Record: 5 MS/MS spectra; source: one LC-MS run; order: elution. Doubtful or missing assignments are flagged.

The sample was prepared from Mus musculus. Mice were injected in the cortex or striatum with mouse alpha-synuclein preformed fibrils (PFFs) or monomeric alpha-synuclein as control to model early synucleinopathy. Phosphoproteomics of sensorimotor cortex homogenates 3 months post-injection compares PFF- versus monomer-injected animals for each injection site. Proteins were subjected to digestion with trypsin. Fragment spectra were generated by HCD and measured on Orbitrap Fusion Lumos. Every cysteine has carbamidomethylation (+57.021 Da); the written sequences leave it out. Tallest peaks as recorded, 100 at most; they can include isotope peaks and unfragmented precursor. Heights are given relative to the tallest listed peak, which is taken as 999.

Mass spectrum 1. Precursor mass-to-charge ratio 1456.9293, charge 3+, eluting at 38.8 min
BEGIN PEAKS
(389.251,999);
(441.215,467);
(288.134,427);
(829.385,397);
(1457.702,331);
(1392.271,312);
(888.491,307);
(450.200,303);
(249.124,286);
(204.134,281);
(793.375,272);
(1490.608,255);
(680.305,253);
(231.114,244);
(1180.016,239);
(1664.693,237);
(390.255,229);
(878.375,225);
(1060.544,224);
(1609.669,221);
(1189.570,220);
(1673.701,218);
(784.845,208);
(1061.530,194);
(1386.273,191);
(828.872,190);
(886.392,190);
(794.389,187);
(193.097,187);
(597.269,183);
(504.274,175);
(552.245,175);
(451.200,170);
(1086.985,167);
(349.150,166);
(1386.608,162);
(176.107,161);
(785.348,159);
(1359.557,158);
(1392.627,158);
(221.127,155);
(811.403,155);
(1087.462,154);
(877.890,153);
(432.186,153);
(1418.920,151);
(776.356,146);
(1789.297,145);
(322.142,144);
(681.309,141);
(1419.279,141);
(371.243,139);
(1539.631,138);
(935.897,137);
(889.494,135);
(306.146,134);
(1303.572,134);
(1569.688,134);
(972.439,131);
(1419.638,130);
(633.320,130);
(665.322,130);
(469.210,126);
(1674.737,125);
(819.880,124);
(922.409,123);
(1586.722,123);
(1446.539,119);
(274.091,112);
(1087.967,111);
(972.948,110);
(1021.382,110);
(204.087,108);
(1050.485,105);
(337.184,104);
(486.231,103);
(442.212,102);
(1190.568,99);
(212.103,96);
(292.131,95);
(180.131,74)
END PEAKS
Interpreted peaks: 204.134: y2 +GK; 389.251: y4 +GK; 504.274: y5 +D; 633.320: y6 +E; 888.491: y8 +RV; 1060.544: y10 +GD; 1189.570: y11 +E; 1087.462: y20^2+; 249.124: b2 +FT; 306.146: b3 +G; 469.210: b4 +Y; 597.269: b5 +Q; 811.403: b7 +TI; 371.243: y4-18; 1303.572: y26-98^2+; 231.114: b2-18; 288.134: b3-18; 680.305: b6-18; 1050.485: b9-17; 221.127: a2; 441.215: a4; 322.142: int TGY; 349.150: int GYQ; 450.200: int TGYQ; 390.255: y4 isotope; 451.200: int TGYQ isotope; 681.309: b6-18 isotope; 889.494: y8 isotope; 1087.967: y20^2+ isotope; 1190.568: y11 isotope
Peptide call: FTGYQTIQQQS[Phospho]SSETEGEGGNTADASS[Phospho]EEEGDRVEDGKGK (prob. 0.10) or FTGYQTIQQQSS[Phospho]SETEGEGGNTADASS[Phospho]EEEGDRVEDGKGK (prob. 0.10) or FTGYQTIQQQS[Phospho]SSETEGEGGNTADAS[Phospho]SEEEGDRVEDGKGK (prob. 0.10) or FTGYQTIQQQSS[Phospho]SETEGEGGNTADAS[Phospho]SEEEGDRVEDGKGK (prob. 0.10)

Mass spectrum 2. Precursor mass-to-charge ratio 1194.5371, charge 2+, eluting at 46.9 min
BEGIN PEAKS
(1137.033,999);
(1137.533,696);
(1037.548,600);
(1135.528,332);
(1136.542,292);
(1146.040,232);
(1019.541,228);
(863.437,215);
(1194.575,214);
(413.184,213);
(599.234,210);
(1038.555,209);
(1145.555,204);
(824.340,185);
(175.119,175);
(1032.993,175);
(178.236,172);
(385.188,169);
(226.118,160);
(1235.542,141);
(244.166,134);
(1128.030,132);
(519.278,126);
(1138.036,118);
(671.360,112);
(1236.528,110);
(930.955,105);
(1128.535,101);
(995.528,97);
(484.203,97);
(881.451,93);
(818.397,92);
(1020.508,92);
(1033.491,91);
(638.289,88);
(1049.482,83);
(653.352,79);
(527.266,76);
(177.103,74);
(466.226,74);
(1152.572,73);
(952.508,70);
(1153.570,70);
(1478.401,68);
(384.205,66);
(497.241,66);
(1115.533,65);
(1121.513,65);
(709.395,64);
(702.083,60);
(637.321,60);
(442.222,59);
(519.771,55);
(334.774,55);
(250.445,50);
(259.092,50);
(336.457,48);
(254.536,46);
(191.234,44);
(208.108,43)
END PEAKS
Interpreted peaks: 175.119: y1 +R; 671.360: y5; 1135.528: y9; 226.118: b2 +QP; 527.266: b5 +GFP; 653.352: y5-18; 1037.548: y9-98; 1152.572: y10-98; 818.397: y15-98^2+; 930.955: y17-98^2+; 1032.993: y19-98^2+; 1121.513: y20-18^2+; 208.108: b2-18; 413.184: b4-17; 638.289: b6-17; 1235.542: b12-18; 1236.528: b12-17; 1145.555: parent-98^2+; 484.203: int PSPSD; 599.234: int PSPSDD; 1033.491: y19-98^2+ isotope; 1038.555: y9-98 isotope; 1153.570: y10-98 isotope
Peptide call: QPGFPQPSPSDDPSLS[Phospho]PRQDR (prob. 0.75) or QPGFPQPSPSDDPS[Phospho]LSPRQDR (prob. 0.15)

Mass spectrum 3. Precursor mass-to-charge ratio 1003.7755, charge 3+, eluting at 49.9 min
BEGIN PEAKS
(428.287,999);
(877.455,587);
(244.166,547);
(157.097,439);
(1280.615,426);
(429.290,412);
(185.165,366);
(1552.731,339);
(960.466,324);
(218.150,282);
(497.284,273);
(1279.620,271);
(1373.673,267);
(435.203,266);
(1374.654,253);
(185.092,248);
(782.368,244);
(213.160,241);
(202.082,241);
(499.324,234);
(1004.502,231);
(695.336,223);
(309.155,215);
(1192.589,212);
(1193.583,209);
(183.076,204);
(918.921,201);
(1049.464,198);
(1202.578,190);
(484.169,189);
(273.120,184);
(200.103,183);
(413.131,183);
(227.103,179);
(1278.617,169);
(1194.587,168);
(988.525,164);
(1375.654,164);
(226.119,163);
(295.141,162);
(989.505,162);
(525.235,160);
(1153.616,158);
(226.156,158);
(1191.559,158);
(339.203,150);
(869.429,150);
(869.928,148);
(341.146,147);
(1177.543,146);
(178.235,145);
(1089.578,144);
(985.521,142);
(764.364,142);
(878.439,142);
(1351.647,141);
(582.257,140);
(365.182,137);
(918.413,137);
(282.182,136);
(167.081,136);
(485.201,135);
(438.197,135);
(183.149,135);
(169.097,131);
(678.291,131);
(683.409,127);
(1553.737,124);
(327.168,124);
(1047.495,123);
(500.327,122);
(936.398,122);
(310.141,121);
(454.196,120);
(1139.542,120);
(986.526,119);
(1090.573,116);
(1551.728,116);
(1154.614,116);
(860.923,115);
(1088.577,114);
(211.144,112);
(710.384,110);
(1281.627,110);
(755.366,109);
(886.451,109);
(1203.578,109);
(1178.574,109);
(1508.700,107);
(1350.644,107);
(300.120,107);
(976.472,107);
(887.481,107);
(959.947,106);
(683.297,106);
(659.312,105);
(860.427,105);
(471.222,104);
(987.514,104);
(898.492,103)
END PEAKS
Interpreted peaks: 218.150: y2 +AK; 435.203: y4 +GC; 678.291: y7 +AGD; 1049.464: y10 +LEE; 1177.543: y11 +K; 1373.673: y13 +PV; 918.413: y17^2+; 185.092: b2 +SP; 525.235: b5 +PDQ; 683.297: b7 +SA; 782.368: b8 +V; 869.429: y17-98^2+; 959.947: y18-98^2+; 167.081: b2-18; 764.364: b8-18; 157.097: a2; 869.928: y17-98^2+ isotope; 918.921: y17^2+ isotope
Peptide call: SPPDQSAVPNT[Phospho]PPST[Phospho]PVKLEEAGDGCAK (prob. 0.65) or SPPDQSAVPNT[Phospho]PPS[Phospho]TPVKLEEAGDGCAK (prob. 0.25)

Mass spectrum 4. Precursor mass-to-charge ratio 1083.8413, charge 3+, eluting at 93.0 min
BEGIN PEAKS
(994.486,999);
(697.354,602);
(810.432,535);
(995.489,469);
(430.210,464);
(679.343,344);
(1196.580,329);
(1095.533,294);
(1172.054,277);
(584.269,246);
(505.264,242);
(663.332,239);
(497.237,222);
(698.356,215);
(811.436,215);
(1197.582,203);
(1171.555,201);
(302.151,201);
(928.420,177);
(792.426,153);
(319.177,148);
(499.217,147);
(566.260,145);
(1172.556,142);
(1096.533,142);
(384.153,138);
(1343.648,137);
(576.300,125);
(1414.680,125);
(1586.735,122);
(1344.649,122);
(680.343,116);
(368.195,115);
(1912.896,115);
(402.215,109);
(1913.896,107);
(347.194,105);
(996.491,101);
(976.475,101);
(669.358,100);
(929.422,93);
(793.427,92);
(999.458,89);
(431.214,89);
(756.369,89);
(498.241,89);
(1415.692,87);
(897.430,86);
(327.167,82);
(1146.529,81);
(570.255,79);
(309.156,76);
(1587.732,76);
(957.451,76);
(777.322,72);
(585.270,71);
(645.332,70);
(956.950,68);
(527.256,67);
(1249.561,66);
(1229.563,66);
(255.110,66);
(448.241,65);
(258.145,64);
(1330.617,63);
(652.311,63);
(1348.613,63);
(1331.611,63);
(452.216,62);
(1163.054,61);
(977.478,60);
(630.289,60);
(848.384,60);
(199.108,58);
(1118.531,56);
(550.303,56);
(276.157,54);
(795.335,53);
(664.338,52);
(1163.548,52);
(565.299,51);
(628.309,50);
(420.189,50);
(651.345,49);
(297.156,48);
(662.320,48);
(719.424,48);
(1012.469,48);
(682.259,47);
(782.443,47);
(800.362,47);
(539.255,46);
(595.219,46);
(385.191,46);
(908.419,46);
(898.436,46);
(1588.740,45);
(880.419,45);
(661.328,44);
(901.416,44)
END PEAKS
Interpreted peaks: 276.157: y2 +EK; 347.194: y3 +A; 448.241: y4 +T; 505.264: y5 +G; 576.300: y6 +A; 663.332: y7 +S; 897.430: y9 +SF; 994.486: y10 +P; 1095.533: y11 +T; 1196.580: y12 +T; 1343.648: y13 +F; 1414.680: y14 +A; 1586.735: y16 +GD; 1912.896: y19 +PTQ; 956.950: y19^2+; 1171.555: y23^2+; 595.219: b6; 795.335: b8 +SL; 908.419: b9 +I; 258.145: y2-18; 976.475: y10-18; 1012.469: y20-17^2+; 297.156: b4-98; 368.195: b5-98; 497.237: b6-98; 584.269: b7-98; 697.354: b8-98; 777.322: b8-18; 810.432: b9-98; 880.419: a9; 199.108: int PT; 302.151: int PGF; 309.156: int QPT-18; 327.167: int QPT; 430.210: int PGFQ; 499.217: int PTQGD; 570.255: int PTQGDA; 628.309: int PGFQPT; 431.214: int PGFQ isotope; 498.241: b6-98 isotope; 585.270: b7-98 isotope; 664.338: y7 isotope; 698.356: b8-98 isotope; 811.436: b9-98 isotope; 898.436: y9 isotope; 957.451: y19^2+ isotope; 977.478: y10-18 isotope; 995.489: y10 isotope; 996.491: y10 2nd isotope; 1096.533: y11 isotope; 1172.054: y23^2+ isotope; 1172.556: y23^2+ 2nd isotope; 1197.582: y12 isotope; 1344.649: y13 isotope; 1415.692: y14 isotope; 1587.732: y16 isotope; 1588.740: y16 2nd isotope; 1913.896: y19 isotope
Peptide call: LGGS[Phospho]AESLIPGFQPTQGDAFTTPSFSAGTAEK (prob. 0.90) or LGGSAES[Phospho]LIPGFQPTQGDAFTTPSFSAGTAEK (prob. 0.05)
Bond coverage: 17 of 31

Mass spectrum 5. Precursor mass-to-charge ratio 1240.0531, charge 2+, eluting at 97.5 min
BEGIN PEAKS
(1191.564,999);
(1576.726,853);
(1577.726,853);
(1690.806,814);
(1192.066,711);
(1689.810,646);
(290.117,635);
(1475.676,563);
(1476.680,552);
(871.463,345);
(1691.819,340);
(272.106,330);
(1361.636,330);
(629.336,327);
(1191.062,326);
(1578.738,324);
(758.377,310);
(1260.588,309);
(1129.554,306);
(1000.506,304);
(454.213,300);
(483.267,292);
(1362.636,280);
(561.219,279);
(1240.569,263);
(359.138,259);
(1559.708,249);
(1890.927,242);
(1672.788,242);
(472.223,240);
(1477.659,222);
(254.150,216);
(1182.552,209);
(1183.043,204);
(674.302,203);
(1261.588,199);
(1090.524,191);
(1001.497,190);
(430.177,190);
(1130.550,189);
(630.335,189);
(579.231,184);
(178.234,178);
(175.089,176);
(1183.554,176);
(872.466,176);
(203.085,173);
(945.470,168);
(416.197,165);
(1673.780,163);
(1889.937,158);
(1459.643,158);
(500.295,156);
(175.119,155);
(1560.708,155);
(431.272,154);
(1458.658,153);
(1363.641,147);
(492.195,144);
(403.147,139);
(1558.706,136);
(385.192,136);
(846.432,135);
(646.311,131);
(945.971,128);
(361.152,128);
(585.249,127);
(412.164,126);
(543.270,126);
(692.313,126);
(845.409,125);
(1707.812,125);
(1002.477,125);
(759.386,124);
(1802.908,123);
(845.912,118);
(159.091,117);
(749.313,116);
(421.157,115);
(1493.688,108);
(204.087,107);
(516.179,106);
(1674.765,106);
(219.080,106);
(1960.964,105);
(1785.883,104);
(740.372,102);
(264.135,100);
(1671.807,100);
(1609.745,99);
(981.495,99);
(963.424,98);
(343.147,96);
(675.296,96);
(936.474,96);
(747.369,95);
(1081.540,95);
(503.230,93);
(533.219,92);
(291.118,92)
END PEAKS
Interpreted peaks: 431.272: y3 +RQK; 203.085: b2 +AM; 290.117: b3 +S; 421.157: b4 +M; 492.195: b5 +A; 579.231: b6 +S; 692.313: b7 +I; 500.295: y4-98; 629.336: y5-98; 758.377: y6-98; 871.463: y7-98; 1000.506: y8-98; 1129.554: y9-98; 1260.588: y10-98; 1361.636: y11-98; 1475.676: y12-98; 1576.726: y13-98; 1689.810: y14-98; 845.409: y14-98^2+; 1802.908: y15-98; 1889.937: y16-98; 945.470: y16-98^2+; 1960.964: y17-98; 272.106: b3-18; 403.147: b4-18; 561.219: b6-18; 674.302: b7-18; 1002.477: b10-18; 175.089: a2; 1191.062: parent-98^2+; 219.080: int MS; 291.118: b3 isotope; 630.335: y5-98 isotope; 759.386: y6-98 isotope; 845.912: y14-98^2+ isotope; 872.466: y7-98 isotope; 945.971: y16-98^2+ isotope; 1130.550: y9-98 isotope; 1261.588: y10-98 isotope; 1362.636: y11-98 isotope; 1363.641: y11-98 2nd isotope; 1476.680: y12-98 isotope; 1577.726: y13-98 isotope; 1578.738: y13-98 2nd isotope; 1690.806: y14-98 isotope; 1691.819: y14-98 2nd isotope; 1890.927: y16-98 isotope
Peptide call: AMSMASILTNTMEELEES[Phospho]RQK (prob. 0.99)
Bond coverage: 7 of 20